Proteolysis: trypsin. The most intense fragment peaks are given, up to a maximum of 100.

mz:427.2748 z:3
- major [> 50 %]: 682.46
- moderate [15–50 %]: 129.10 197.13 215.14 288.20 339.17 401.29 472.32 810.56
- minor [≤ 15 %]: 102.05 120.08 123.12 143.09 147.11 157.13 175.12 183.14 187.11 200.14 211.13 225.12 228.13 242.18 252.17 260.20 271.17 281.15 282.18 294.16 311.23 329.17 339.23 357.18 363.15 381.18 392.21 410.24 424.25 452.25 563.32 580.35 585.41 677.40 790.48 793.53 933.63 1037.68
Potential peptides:
- ELNLKPLALIR, probability 0.99
Modified residues: none
Formula: C59H106N16O15
Calculated mass: 1278.8024 Da
Precursor mass error: +0.2 ppm
Backbone bonds with an ion: 9 of 10
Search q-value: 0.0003
Fragment annotation: 682.46: y6, 472.32: y4, 401.29: y3, 215.14: a2, 339.17: b3-H2O, 810.56: y7, 288.20: y2, 175.12: y1, 585.41: y5, 200.14: int LN-CO, 677.40: b6-H2O, 225.12: b2-H2O, 102.05: a1, 228.13: int LN, 1037.68: y9, 452.25: b4-H2O, 793.53: y7-NH3, 790.48: b7-H2O, 357.18: b3, 580.35: b5-H2O